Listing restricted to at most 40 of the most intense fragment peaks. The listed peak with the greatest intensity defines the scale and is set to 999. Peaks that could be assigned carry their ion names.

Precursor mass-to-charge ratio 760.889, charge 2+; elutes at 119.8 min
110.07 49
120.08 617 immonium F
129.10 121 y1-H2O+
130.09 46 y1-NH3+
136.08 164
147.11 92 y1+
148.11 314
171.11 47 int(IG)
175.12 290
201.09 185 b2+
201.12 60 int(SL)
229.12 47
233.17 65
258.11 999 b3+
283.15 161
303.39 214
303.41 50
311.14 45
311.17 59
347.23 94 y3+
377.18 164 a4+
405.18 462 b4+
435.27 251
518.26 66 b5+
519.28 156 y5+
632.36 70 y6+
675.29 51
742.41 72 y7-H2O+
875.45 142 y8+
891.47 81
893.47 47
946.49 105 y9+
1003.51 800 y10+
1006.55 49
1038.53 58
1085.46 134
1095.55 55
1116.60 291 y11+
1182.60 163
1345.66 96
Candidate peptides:
* (fo)-TAGFIGADQLGDSLK [90%]
Molecular formula: C66H105N17O24
Cleavages seen: 10 of 14
Protein: Malate dehydrogenase, mitochondrial (Mdh2, Q9VEB1)
Taxon: Drosophila melanogaster
Precursor neutral mass: 1519.763 Da

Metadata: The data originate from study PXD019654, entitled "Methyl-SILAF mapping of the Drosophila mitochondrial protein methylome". The specimen is from Drosophila melanogaster. Protease for the digest: trypsin. The experiment used HCD for fragmentation.